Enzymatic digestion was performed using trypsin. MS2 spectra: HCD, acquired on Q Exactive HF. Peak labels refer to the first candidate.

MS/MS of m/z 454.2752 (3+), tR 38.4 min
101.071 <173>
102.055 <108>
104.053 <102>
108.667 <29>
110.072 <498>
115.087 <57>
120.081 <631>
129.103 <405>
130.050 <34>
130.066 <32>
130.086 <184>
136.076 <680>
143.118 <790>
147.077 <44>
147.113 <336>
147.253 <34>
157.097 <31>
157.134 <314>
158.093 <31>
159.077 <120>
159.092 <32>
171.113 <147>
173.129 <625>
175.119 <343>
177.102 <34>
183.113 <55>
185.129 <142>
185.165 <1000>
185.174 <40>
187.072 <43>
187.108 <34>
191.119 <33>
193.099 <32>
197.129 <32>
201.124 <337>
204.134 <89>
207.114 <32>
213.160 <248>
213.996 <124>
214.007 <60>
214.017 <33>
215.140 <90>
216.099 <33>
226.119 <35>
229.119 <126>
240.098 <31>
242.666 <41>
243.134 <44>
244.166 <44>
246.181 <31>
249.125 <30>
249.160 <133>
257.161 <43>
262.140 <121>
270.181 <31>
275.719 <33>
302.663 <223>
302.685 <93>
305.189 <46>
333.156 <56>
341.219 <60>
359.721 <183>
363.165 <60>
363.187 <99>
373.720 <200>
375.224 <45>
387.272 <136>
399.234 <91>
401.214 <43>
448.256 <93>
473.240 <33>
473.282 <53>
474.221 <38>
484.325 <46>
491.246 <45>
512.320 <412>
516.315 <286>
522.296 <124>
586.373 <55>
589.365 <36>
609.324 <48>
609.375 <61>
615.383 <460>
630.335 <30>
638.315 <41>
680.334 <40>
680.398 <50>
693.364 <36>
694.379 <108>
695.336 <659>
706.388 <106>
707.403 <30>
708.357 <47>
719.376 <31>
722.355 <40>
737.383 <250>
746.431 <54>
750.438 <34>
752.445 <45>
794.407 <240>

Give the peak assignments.
y1 175.119, y3 387.272, y4 516.315, y5 615.383, y6 752.445, b3 399.234, b4 512.320, b5 609.375, b5 2+ 305.189, b6 746.431, b6 2+ 373.720, y1-NH3 158.093, y2-NH3 257.161, y8-NH3 2+ 473.282, b3-H2O 2+ 191.119, a4 484.325, immonium E 102.055, immonium H 110.072

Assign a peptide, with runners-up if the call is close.
LREIPHVEIVR (prob. 99%)

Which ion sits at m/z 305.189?
m/z 305.189 is due to b5 2+, that is, the first 5 residues (LREIP), charge 2+.

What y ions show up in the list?
y1, y3, y4, y5 and y6.

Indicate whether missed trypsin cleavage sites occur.
The chain stayed uncut after R2, which makes 1.